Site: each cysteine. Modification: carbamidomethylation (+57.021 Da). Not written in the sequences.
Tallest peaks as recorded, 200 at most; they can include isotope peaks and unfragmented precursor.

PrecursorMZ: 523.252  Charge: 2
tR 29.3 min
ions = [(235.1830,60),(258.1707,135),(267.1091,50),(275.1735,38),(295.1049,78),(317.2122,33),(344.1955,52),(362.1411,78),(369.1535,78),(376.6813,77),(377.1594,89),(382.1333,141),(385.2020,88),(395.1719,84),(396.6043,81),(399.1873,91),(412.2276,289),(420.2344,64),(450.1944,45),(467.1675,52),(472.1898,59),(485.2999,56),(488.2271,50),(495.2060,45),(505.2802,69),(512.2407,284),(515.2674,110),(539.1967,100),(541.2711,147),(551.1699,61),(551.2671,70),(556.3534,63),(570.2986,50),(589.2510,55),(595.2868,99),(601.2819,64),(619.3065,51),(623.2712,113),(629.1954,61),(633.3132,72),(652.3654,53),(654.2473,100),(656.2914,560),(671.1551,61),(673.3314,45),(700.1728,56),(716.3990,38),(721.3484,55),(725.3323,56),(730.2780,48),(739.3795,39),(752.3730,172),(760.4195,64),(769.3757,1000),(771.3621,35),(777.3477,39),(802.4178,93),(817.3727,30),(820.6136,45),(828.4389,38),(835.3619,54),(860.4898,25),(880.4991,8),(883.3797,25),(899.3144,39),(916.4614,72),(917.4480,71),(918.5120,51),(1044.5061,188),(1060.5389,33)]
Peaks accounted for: 275.1735 is y2 | 376.6813 is y6-NH3^2+ | 377.1594 is b6-H2O^2+ | 382.1333 is int(DEH) | 385.2020 is y6^2+ | 412.2276 is y3 | 450.1944 is b7^2+ | 541.2711 is y4 | 656.2914 is y5 | 769.3757 is y6 | 916.4614 is y7
Best candidate: EFLDEHQK (confidence 99%)
PTMs: none | Elemental formula: C46H68N12O16 | Intensity explained: 39% | Backbone bonds with an ion: 7 of 7 | Taxon: Escherichia coli | Neutral mass: 1044.489 Da | Residues whose order the peaks leave open: none

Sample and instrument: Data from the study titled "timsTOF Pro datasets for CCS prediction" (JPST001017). Material from Escherichia coli was analysed. Tryptic digest of Escherichia coli proteins was fractionated by strong cation exchange (SCX) StageTips and measured on a trapped ion mobility instrument. The data serve to test a model that predicts peptide collision cross section (CCS) values. Recorded for this sample: run type: fraction series; extract: tryptic digest, SCX StageTip fractionation; fraction: SCX fraction 2. Digest: trypsin. Instrument of acquisition: timsTOF Pro.